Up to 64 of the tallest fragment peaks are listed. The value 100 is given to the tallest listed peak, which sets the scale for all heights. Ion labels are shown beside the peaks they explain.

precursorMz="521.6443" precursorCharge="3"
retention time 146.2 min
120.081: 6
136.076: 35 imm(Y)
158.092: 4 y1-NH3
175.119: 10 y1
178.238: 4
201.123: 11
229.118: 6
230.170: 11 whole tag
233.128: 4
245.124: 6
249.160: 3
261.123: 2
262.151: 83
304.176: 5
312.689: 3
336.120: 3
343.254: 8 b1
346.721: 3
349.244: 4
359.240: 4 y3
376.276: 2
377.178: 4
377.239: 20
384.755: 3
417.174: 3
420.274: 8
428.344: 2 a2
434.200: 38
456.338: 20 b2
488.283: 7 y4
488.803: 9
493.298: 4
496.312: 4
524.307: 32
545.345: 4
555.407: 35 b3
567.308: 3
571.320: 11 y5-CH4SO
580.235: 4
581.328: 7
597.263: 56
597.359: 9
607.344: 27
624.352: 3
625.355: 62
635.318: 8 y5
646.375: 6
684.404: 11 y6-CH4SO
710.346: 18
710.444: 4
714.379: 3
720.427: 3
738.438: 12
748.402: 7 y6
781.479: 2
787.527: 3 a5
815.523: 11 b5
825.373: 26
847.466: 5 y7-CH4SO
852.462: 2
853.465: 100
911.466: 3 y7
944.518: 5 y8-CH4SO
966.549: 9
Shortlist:
1. (tmt)-LLVPYLM(ox)EAIR - 99%
Modifications: a TMT 6/10/11-plex tag on the N-terminus and oxidation on M7
Elemental formula: C70[13C]4H124N15[15N]O18S
Explained intensity: 24%
Backbone bonds with an ion: 9 of 10
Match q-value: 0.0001
Protein: 3-hydroxyacyl-CoA dehydrogenase (HADH, A0ABI7YAW0)
Residues: 228-238
Taxon: Felis catus

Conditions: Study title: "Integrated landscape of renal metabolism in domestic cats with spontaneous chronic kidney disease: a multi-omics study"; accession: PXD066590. The sample was prepared from Felis catus. Conditions of this sample: material: kidney medulla. For digestion, trypsin was used. The instrument in this experiment was Orbitrap Fusion Lumos.